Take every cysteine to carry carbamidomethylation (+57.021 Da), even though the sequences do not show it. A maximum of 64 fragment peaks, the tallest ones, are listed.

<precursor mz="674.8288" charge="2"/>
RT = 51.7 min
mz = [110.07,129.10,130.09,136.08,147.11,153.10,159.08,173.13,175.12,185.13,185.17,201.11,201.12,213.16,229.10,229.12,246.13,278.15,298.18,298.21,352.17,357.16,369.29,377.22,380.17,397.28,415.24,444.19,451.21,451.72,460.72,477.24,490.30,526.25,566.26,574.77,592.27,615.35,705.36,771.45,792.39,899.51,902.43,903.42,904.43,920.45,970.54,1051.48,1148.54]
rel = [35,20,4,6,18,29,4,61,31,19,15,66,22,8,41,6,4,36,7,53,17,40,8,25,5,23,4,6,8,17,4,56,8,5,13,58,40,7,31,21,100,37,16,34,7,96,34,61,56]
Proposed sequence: SLPMQSLDSGSAR (confidence 99%)
Modifications: none; Formula: C54H93N17O21S; Error: -1.6 ppm; Matched intensity: 66%; Cleavages seen: 8 of 12; Species: Solanum lycopersicum; Residues the ladder does not order: S1-L2, S9-A12
Annotated peaks: 159.08 = internal SA | 173.13 = a2 | 175.12 = y1 | 201.11 = internal PM-CO | 201.12 = b2 | 229.10 = internal PM | 229.12 = internal LD | 298.18 = b3 | 357.16 = internal PMQ | 444.19 = internal PMQS | 451.72 = y9-H2O^2 | 460.72 = y9^2 | 477.24 = y5 | 526.25 = y10^2 | 566.26 = y11-NH3^2 | 574.77 = y11^2 | 592.27 = y6 | 705.36 = y7 | 792.39 = y8 | 902.43 = y9-H2O | 903.42 = y9-NH3 | 920.45 = y9 | 1051.48 = y10 | 1148.54 = y11

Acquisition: Organism(s): Solanum lycopersicum. The sample: strain: Micro-Tom; material: stamens from 10 mm floral buds. The proteins underwent trypsin digestion. For these measurements the instrument was Q Exactive.